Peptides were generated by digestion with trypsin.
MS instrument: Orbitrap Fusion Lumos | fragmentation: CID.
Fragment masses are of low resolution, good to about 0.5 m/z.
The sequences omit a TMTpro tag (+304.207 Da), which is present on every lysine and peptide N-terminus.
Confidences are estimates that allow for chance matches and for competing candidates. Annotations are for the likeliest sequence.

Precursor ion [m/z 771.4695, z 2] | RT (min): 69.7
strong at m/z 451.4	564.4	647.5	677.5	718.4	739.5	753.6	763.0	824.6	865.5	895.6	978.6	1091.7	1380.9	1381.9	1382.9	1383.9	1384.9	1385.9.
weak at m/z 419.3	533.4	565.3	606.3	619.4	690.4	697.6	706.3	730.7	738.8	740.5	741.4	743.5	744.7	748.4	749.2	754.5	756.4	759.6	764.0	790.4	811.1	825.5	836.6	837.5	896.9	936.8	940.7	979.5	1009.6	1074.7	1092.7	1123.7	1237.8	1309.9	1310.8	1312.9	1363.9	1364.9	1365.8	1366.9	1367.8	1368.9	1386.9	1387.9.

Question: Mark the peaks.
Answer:
- y1 +K, 451.4
- y2 +L, 564.4
- y3 +L, 677.5
- y4 +F, 824.6
- y5 +A, 895.6
- y6 +N, 1009.6
- y7 +N, 1123.7
- b1 +N, 419.3
- b2 +N, 533.4
- b3 +N, 647.5
- b4 +A, 718.4
- b5 +F, 865.5
- b6 +L, 978.6
- b7 +L, 1091.7
- b7-NH3, 1074.7
- a3, 619.4
- a4, 690.4
- a5, 837.5
- p-H2O++, 763.0
- y2 isotope, 565.3
- y4 isotope, 825.5
- b6 isotope, 979.5
- b7 isotope, 1092.7

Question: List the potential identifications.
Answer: NNNAFLLK
Confidence in the match: very high, 99%
Other candidates: -

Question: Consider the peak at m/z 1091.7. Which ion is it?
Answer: m/z 1091.7 is due to b7, that is, the first 7 residues (NNNAFLL), charge 1+.